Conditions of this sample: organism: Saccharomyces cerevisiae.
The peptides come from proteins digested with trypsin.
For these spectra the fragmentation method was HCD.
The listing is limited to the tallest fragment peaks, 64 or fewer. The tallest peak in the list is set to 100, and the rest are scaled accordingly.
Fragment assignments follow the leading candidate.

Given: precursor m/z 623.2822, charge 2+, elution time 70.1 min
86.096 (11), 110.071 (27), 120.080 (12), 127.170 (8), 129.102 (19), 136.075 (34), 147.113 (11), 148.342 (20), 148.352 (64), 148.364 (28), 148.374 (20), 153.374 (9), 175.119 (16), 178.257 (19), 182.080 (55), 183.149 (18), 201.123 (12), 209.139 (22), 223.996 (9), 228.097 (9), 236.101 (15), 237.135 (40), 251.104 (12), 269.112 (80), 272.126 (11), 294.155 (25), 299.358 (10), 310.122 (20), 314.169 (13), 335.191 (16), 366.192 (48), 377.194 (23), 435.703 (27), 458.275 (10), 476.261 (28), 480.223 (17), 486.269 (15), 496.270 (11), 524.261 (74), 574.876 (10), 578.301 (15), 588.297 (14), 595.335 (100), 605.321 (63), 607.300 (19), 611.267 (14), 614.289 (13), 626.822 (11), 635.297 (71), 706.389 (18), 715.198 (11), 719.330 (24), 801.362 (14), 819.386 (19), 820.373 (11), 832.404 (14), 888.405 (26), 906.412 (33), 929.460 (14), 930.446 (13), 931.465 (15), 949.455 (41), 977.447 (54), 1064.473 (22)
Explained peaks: 136.075 = Imm-Y, 182.080 = y1, 237.135 = b2-NH3, 251.104 = y2-H2O, 269.112 = y2, 480.223 = b9-H2O²⁺, 607.300 = a5, 611.267 = y6, 635.297 = b5, 801.362 = b7-H2O, 819.386 = b7, 888.405 = b8-H2O, 906.412 = b8, 949.455 = a9, 977.447 = b9, 1064.473 = b10
Putative peptide: RPSYMPSSASY (prob. 99%)
Modified residues: none
Elemental formula: C54H80N14O18S
Calculated monoisotopic mass: 1244.5496 Da
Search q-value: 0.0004
Measured neutral mass: 1244.550 Da
Stretches of unproven order: R1-M5, P6-S7